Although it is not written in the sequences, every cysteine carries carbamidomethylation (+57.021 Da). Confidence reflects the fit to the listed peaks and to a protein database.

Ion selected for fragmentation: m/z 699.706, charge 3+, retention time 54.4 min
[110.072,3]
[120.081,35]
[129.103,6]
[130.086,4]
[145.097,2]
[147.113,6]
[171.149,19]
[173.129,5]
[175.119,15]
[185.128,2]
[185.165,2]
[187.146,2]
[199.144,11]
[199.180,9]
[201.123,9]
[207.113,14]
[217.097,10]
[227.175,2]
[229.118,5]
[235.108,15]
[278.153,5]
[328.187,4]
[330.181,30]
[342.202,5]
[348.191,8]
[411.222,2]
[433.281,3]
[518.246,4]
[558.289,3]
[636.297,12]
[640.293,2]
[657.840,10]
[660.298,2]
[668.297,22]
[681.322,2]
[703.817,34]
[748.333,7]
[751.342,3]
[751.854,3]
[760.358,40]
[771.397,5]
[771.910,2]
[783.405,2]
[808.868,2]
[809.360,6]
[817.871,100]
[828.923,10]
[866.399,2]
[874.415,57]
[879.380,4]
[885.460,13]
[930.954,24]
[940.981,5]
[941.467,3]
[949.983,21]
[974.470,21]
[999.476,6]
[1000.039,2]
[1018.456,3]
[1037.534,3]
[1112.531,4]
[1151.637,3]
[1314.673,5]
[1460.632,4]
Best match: VVELDNIPVRLTPSGNDMK (very likely)
Mods: none; Calculated mass: 2096.0936 Da; Explained intensity: 20%; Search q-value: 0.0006; Observed mass: 2096.096 Da
Marked peaks:
ion	m/z
y1-H2O	129.103
y1-NH3	130.086
y1	147.113
a2	171.149
b2	199.144
y2	278.153
b3	328.187
y12(2+)	657.840
y7	748.333
y14(2+)	771.397
y15(2+)	828.923
y16(2+)	885.460
y17-H2O(2+)	940.981
y17-NH3(2+)	941.467
y17(2+)	949.983
y12	1314.673

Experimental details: Species listed for the study: Homo sapiens and Mus musculus. Conditions of this sample: strain: C57BL/6; material: cerebellum; genotype: Sacs knockout; extract: whole tissue lysate (8 M urea); method: Orbitrap Exploris 480. Proteolysis: trypsin. For these spectra the fragmentation method was HCD.